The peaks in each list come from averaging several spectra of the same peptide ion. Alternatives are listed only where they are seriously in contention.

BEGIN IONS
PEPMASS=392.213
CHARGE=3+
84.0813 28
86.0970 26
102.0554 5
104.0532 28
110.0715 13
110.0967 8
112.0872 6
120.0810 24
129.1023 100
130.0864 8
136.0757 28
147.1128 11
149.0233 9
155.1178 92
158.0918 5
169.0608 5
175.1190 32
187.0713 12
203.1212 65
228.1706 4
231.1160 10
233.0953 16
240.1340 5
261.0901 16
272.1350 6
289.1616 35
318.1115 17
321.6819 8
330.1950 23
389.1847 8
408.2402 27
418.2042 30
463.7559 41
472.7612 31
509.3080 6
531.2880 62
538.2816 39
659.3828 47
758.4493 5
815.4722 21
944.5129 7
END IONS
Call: VMEGVKLENR
Match confidence: 0.99
Mods: none
Molecular formula: C49H87N15O16S
Theoretical neutral mass: 1173.6176 Da
Bond coverage: 9 of 9
Protein match: Formate acetyltransferase 1 (pflB, P09373)
Fragment annotation: 203.1212 -> a2; 531.2880 -> y4; 659.3828 -> y5; 463.7559 -> y8-H2O++; 538.2816 -> y9++; 289.1616 -> y2; 175.1190 -> y1; 472.7612 -> y8++; 418.2042 -> y3; 84.0813 -> immonium K-NH3; 104.0532 -> immonium M; 408.2402 -> y7++; 86.0970 -> immonium L/I; 330.1950 -> y5++; 815.4722 -> y7; 318.1115 -> int(MEG); 233.0953 -> int(ME-CO); 261.0901 -> int(ME); 187.0713 -> int(EG); 231.1160 -> b2; 321.6819 -> y5-NH3++; 944.5129 -> y8; 272.1350 -> y2-NH3; 112.0872 -> immonium R-NH3; 158.0918 -> y1-NH3; 102.0554 -> immonium E; 169.0608 -> int(EG-H2O); 758.4493 -> y6; 228.1706 -> int(VK)

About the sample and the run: Source organism: Escherichia coli. For these spectra the fragmentation method was HCD.